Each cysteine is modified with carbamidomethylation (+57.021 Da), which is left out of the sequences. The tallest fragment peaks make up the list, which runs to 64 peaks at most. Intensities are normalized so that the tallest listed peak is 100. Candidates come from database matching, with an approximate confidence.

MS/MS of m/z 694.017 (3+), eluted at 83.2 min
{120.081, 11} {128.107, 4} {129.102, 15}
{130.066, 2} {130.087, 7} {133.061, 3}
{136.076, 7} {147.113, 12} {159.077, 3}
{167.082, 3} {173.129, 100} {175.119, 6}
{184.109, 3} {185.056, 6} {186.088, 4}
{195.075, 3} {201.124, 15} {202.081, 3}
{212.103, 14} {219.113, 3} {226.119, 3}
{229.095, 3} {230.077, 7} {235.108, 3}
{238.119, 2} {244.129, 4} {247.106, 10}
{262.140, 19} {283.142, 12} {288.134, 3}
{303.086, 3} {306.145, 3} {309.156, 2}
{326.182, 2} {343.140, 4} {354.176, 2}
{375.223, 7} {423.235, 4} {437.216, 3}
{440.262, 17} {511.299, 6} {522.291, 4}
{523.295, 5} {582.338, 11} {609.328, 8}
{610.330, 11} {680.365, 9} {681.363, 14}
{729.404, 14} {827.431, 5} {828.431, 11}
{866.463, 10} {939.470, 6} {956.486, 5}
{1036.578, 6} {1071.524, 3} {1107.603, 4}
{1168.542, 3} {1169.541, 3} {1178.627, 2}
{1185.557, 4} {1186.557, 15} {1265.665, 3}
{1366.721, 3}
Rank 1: [Formyl]-FANPNAATSAAGIHFAAPPAR, probability 0.80 or none of these, probability 0.20
Peak identities: 175.12 [y1], 440.26 [y4], 511.30 [y5], 582.34 [y6], 729.40 [y7], 866.46 [y8], 1036.58 [y10], 1107.60 [y11], 1265.67 [y13], 1366.72 [y14], 247.11 [b2], 326.18 [y3-NH3], 423.24 [y4-NH3], 229.10 [b2-H2O], 343.14 [b3-H2O], 219.11 [a2], 226.12 [internal AAT-H2O], 244.13 [internal AAT], 283.14 [internal ANP], 354.18 [internal PNAA], 120.08 [imm(F)]

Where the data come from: The peptides result from digestion with trypsin. Spectrometer: Q Exactive HF.